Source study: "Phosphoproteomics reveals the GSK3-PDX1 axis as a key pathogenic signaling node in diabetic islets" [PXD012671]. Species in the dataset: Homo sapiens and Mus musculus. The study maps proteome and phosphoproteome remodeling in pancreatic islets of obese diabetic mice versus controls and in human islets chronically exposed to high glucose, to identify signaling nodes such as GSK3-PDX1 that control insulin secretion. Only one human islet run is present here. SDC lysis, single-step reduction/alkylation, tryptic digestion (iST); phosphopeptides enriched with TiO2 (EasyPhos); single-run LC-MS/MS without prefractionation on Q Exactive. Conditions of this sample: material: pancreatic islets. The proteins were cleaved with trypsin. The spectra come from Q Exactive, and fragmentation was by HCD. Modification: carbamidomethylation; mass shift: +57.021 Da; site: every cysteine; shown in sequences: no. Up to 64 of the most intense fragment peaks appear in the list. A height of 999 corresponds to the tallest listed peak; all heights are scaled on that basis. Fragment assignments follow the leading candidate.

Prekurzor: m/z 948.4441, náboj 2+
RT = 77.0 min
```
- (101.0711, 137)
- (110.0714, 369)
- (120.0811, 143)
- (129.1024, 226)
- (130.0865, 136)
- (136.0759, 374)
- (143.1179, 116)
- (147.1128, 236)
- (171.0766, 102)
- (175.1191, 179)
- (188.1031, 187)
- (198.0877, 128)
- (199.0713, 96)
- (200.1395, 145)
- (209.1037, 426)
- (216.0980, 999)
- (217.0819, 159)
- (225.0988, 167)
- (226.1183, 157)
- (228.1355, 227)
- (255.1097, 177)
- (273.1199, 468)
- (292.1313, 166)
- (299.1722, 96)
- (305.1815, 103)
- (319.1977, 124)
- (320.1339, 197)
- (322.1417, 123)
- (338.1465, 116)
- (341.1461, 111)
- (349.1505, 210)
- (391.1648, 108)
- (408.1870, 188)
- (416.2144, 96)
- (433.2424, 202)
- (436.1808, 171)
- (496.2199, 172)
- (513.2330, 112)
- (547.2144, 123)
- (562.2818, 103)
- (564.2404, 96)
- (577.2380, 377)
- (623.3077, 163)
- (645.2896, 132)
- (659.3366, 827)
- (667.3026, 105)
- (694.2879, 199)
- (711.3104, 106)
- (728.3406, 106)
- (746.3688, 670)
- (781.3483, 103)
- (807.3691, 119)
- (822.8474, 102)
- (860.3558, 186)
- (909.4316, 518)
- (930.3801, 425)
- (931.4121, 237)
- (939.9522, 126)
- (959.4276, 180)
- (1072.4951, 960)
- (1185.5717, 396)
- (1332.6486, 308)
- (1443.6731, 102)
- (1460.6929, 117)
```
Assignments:
y1 +K	147.1128
y3 +TA	319.1977
y4 +N	433.2424
y5 +E	562.2818
y6 +P	659.3366
y7 +S	746.3688
y8 +Y	909.4316
y9 +Y	1072.4951
y10 +I	1185.5717
y11 +F	1332.6486
b2 +NT	216.0980
b3 +G	273.1199
b4 +Y	436.1808
b5 +Q	564.2404
b6 +F	711.3104
y1-H2O	129.1024
y1-NH3	130.0865
y2-H2O	200.1395
y4-NH3	416.2144
y12-NH3	1443.6731
b2-H2O	198.0877
b2-NH3	199.0713
b3-H2O	255.1097
b5-NH3	547.2144
b6-NH3	694.2879
b7-NH3	807.3691
a2	188.1031
a4	408.1870
int(YQ)	292.1313
int(TGY)	322.1417
int(PEN)	341.1461
int(GYQ)	349.1505
int(GYQF)	496.2199
int(PENTA)	513.2330
immonium Q	101.0711
immonium F	120.0811
immonium Y	136.0759
Top hit: NTGYQFIYYSPENTAK (prob. 0.99)
Molecular formula: C87H122N20O28
Precursor mass error: -0.1 ppm
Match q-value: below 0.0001
Order not fixed by the main ion series: N1-T2, T14-A15